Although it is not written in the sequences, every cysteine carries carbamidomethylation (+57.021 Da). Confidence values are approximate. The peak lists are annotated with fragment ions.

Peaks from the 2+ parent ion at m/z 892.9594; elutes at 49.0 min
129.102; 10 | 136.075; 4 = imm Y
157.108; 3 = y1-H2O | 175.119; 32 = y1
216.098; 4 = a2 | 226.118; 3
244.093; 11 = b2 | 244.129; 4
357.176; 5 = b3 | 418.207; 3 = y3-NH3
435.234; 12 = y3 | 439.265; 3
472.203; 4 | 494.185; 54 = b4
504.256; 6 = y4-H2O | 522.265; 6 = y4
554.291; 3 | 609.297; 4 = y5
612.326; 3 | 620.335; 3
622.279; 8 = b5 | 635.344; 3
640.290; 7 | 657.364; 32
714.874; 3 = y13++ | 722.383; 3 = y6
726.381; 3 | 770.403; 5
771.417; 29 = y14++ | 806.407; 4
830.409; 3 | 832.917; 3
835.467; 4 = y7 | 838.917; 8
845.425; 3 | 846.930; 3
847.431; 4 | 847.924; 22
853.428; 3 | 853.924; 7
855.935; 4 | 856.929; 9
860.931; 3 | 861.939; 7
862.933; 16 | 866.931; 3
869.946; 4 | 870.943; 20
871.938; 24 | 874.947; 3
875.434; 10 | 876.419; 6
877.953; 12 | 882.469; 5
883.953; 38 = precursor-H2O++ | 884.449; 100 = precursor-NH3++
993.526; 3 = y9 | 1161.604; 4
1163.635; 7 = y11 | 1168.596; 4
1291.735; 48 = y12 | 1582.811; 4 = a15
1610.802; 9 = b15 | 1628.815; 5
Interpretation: NELDKGIGTIISSPYR with a sodium ion in place of a proton (+21.982 Da); the site is not settled (90%)

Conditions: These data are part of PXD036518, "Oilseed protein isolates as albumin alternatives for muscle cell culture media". Digestion of the proteins employed trypsin. Acquired on Orbitrap Exploris 480 with HCD.